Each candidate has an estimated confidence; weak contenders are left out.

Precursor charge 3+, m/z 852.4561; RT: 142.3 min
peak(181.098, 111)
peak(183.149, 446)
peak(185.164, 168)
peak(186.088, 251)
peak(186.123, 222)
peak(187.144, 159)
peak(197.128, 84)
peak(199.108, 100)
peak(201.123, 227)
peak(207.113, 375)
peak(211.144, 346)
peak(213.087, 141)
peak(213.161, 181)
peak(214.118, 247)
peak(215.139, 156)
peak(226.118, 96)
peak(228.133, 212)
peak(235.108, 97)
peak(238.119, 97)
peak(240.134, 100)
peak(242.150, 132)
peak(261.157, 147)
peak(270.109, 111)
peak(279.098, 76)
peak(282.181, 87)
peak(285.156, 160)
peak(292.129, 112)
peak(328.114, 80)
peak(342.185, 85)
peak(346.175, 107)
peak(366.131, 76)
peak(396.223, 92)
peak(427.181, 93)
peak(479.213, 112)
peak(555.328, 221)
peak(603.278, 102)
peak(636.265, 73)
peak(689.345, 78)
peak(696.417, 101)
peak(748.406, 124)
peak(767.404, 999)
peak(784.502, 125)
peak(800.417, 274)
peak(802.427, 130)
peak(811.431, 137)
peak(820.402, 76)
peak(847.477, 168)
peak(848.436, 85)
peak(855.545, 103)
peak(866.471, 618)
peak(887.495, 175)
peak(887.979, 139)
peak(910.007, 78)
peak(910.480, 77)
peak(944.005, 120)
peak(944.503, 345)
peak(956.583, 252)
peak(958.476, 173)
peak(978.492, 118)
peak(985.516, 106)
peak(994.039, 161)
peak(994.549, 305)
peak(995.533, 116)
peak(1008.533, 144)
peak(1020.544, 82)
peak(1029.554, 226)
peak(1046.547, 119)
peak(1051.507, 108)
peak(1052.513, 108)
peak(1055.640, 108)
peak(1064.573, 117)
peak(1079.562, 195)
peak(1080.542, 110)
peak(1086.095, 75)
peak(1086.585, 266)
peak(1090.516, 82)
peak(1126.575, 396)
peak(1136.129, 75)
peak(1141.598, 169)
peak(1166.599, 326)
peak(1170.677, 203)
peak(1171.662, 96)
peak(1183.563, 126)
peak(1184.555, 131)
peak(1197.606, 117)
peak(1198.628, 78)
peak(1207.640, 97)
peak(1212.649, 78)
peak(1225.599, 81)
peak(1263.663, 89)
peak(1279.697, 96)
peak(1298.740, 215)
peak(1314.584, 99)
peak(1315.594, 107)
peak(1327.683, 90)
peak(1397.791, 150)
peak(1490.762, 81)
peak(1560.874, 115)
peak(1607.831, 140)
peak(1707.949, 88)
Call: YAGETVVQFYVQDVTASVVRPVK (good, 90%)
Molecular formula: C117H183N29O35; Monoisotopic mass: 2554.3431 Da; Intensity explained: 13%; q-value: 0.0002; Source protein: Periplasmic beta-glucosidase (bglX, Q1LG63); Taxon: Cupriavidus metallidurans; Precursor neutral mass: 2554.346 Da
Fragment assignments:
a2 207.113
b2 235.108
b3 292.129
b6-H2O 603.278
y7 784.502
y8 855.545
y16-NH3^2 910.007
y9 956.583
y10 1055.640
y11 1170.677
y12 1298.740
y13 1397.791
y14 1560.874
y15 1707.949

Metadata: The analysed material came from Cupriavidus metallidurans CH34. Experimental condition: medium: Tris-buffered mineral salt medium with sodium gluconate. Protease for the digest: trypsin. Fragmentation: HCD; instrument: Orbitrap Exploris 480.